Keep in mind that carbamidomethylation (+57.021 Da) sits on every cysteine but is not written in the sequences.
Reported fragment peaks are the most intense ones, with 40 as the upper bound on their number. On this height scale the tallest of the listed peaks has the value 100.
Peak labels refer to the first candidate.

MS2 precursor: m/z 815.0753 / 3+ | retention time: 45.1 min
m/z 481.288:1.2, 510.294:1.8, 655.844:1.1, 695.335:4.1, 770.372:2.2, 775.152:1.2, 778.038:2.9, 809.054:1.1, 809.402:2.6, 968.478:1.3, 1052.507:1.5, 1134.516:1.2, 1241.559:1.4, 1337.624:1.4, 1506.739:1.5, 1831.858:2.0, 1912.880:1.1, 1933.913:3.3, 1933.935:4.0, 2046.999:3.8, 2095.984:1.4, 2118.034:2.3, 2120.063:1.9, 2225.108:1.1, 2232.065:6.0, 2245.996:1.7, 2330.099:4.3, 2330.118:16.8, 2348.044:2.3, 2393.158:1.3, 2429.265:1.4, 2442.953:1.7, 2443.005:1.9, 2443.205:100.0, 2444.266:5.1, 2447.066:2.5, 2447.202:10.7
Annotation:
  1933.913 y17
  2046.999 y18 +I
  2118.034 y19 +A
  2330.118 y21 +PD
  510.294 b5
  1506.739 b14-H2O
  809.402 parent-NH3(3+)
  2443.205 parent
Possible identities:
1. LPDAITSRPDELSEGEWEALSK - weak
Neutral mass: 2442.204 Da

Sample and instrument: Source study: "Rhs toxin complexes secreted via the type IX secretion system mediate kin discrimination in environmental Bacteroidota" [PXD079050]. The specimen is from Chryseobacterium nematophagum. Experimental condition: material: culture supernatant (secreted proteins); time: overnight culture; extract: TCA precipitation. Peptides were produced with trypsin as the protease. Measurements were performed with timsTOF HT as the instrument.